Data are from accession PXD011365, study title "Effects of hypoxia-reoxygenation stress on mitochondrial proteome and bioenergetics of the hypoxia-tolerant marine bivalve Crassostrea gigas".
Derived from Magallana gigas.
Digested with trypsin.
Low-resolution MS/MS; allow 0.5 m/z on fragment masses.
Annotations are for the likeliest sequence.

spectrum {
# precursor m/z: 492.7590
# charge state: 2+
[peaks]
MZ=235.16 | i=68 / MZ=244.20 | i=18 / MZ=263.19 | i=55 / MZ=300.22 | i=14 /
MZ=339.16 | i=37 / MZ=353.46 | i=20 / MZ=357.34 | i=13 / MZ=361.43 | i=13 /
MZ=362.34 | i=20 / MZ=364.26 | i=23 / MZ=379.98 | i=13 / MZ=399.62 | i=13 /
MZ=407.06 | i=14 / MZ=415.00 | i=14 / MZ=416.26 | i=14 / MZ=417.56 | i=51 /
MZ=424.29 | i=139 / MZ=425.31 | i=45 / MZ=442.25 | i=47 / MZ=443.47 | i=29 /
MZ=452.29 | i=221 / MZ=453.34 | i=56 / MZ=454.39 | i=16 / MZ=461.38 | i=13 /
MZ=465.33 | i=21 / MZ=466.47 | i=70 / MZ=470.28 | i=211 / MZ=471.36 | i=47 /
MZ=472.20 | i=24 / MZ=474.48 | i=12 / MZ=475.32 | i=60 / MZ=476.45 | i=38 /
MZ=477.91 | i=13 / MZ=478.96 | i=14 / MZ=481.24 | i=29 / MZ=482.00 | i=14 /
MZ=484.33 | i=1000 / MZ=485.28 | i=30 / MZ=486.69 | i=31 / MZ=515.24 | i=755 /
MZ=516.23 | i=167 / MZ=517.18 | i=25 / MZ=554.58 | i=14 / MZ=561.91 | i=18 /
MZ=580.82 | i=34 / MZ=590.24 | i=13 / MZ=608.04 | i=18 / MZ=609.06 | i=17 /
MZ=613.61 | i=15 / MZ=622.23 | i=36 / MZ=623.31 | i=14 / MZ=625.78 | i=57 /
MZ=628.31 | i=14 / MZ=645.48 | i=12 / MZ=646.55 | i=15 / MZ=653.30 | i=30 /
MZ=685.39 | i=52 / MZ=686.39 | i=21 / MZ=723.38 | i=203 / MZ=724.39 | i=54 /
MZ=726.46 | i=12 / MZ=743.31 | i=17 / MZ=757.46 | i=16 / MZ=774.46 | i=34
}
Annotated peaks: 339.16 b4-H2O, 452.29 b5-H2O, 453.34 b5-H2O+i, 470.28 b5, 471.36 b5+i, 515.24 y4, 516.23 y4+i, 685.39 y6, 686.39 y6+i
Putative peptide: EGLGIPENR [secure, 99%]
Modifications: none
Molecular formula: C41H69N13O15
Calculated monoisotopic mass: 983.5036 Da
Precursor error: -0.2 ppm
Intensity explained: 37%
Bonds covered: 2 of 8
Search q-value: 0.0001